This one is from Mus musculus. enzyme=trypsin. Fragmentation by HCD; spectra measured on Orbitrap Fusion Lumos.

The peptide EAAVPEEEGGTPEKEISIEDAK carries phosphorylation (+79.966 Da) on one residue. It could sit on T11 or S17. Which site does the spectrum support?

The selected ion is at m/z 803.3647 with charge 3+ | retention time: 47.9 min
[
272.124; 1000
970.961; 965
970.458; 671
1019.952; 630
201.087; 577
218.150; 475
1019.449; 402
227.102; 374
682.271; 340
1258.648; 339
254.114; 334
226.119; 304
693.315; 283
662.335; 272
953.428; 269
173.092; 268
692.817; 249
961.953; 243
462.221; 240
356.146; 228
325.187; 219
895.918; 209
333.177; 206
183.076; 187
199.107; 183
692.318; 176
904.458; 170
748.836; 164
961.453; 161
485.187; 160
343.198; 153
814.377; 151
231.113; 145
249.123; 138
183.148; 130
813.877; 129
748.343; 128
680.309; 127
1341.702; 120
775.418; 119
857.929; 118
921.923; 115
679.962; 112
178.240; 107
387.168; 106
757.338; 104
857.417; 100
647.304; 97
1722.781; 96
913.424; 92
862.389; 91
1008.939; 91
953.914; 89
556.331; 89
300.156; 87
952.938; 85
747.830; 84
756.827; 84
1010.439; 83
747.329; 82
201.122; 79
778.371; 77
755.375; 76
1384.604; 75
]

The site is T11: EAAVPEEEGGT[Phospho]PEKEISIEDAK. y6 at 662.335, y8 at 904.458 and y11 at 1258.648 can be matched with the modification on T11, but not with it on S17.

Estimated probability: 0.99
Marked peaks:
173.092 a2
183.076 b2-H2O
199.107 int PE-CO
201.087 b2
201.122 y2-NH3
218.150 y2
227.102 int PE
254.114 b3-H2O
272.124 b3
333.177 y3
356.146 int PEE
462.221 y4
485.187 int PEEE
662.335 y6
775.418 y7
857.417 y16-H3PO4++
904.458 y8
970.458 y18-H3PO4++
970.961 y18-H3PO4++ iso1
1010.439 y18-H2O++
1019.449 y18++
1019.952 y18++ iso1
1258.648 y11